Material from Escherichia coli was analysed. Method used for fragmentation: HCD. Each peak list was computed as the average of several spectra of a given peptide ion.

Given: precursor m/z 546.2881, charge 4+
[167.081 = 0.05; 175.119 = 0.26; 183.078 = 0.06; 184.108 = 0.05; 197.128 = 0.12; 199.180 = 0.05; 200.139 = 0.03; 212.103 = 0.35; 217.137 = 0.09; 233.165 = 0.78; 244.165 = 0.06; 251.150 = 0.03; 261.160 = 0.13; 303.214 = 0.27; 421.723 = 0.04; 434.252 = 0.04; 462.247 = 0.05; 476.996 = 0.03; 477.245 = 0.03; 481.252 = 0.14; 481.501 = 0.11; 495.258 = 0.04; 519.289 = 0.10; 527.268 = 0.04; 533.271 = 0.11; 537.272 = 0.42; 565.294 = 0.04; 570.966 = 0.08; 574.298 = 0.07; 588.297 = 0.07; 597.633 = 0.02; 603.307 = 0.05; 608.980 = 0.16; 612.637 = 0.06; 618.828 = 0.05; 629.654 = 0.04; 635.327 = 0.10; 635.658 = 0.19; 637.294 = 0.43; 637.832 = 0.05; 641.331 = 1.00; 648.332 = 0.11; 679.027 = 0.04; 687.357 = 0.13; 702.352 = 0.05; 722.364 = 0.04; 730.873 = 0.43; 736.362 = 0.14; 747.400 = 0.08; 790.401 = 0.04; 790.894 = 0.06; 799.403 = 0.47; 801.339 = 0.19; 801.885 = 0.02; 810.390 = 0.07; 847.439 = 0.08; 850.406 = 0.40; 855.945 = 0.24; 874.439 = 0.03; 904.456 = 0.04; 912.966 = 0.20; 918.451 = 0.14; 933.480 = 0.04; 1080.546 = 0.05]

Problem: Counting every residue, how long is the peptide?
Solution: Residue count: 17.

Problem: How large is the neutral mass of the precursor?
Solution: M = (m/z − 1.00728) × 4 = 2181.123 Da.

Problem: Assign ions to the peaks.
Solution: 175.119: y1; 184.108: internal PN-CO; 212.103: internal PN; 233.165: a2; 251.150: internal LH; 261.160: b2; 303.214: y2; 462.247: internal PNLH; 481.252: y15^4; 481.501: y15^4 13C; 519.289: y4; 533.271: y12^3; 570.966: y13^3; 608.980: y14^3; 618.828: y9^2; 641.331: y15^3; 648.332: y5; 679.027: y16^3; 687.357: y10^2; 722.364: y11-NH3^2; 730.873: y11^2; 747.400: y6; 790.401: y12-H2O^2; 790.894: y12-NH3^2; 799.403: y12^2; 847.439: y13-NH3^2; 855.945: y13^2; 904.456: y14-NH3^2; 912.966: y14^2; 933.480: y7; 1080.546: y8

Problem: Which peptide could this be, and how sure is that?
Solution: FLPNLHSHRFWVESEKR
Confidence: 99%
Next best: none found